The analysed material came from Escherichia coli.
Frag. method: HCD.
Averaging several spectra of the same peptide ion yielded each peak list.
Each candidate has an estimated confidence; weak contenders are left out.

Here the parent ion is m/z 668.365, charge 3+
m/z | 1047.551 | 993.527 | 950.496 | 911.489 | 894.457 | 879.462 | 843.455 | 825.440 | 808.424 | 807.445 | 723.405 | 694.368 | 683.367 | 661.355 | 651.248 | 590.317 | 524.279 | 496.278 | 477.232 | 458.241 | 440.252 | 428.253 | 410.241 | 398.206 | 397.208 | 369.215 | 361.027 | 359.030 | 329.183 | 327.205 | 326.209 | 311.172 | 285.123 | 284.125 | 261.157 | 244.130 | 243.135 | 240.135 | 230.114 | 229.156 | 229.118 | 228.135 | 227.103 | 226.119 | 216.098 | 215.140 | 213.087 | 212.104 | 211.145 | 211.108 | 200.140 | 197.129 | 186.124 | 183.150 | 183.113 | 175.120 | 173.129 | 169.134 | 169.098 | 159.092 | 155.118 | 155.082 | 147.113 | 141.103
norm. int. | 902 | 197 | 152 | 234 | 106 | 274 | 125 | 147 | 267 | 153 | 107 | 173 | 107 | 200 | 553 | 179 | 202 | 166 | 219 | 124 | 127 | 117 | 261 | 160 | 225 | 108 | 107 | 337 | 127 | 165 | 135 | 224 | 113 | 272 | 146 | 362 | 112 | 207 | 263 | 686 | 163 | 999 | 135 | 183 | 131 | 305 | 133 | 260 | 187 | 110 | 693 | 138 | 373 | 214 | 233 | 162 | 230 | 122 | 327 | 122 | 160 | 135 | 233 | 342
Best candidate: NITVITNSLPAAFALSENK (99%)
Bond coverage: 13 of 18; Residues the ladder does not order: N1-I2, I5-S8, S16-E17
Fragment annotation: 147.113 y1 | 261.157 y2 | 477.232 y4 | 590.317 y5 | 661.355 y6 | 808.424 y7 | 879.462 y8 | 950.496 y9 | 1047.551 y10 | 524.279 y10 2+ | 228.135 b2 | 329.183 b3 | 428.253 b4 | 843.455 b8 | 244.130 y2-NH3 | 230.114 y4-H2O 2+ | 211.108 b2-NH3 | 311.172 b3-H2O | 410.241 b4-H2O | 200.140 a2 | 141.103 int PA-CO | 169.098 int PA | 183.150 int LP-CO | 197.129 int IT-H2O | 211.145 int LP | 215.140 int IT | 216.098 int TN | 240.135 int PAA | 369.215 int SLPA | 458.241 int PAAFA